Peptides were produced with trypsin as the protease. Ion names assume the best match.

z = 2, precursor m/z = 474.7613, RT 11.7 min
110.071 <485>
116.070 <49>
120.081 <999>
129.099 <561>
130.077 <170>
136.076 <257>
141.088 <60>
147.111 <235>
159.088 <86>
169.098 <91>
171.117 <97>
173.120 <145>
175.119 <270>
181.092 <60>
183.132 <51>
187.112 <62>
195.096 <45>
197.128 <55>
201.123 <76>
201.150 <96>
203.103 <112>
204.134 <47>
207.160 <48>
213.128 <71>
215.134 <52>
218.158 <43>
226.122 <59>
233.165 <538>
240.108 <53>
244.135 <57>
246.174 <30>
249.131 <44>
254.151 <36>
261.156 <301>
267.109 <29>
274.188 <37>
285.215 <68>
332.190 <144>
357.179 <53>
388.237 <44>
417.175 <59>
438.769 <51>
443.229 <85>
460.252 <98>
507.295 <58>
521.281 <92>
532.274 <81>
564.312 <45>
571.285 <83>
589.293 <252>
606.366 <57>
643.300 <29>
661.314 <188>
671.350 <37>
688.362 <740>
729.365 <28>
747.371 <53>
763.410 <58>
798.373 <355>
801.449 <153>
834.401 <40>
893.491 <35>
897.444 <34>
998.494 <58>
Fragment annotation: 120.081 (imm F); 147.111 (y1); 204.134 (y2); 233.165 (a2); 261.156 (b2); 332.190 (y4); 443.229 (y5-NH3); 460.252 (y5); 571.285 (y6-H2O); 589.293 (y6); 671.350 (b6-NH3); 688.362 (b6); 801.449 (y8)
Assignment: FLVEQAGGK (prob. 0.99)
Mods: none | Formula: C43H69N11O13 | Share of listed intensity explained: 43% | Cleavages seen: 8 of 8 | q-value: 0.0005 | Neutral mass: 947.508 Da | Specificity: one end was not made by the enzyme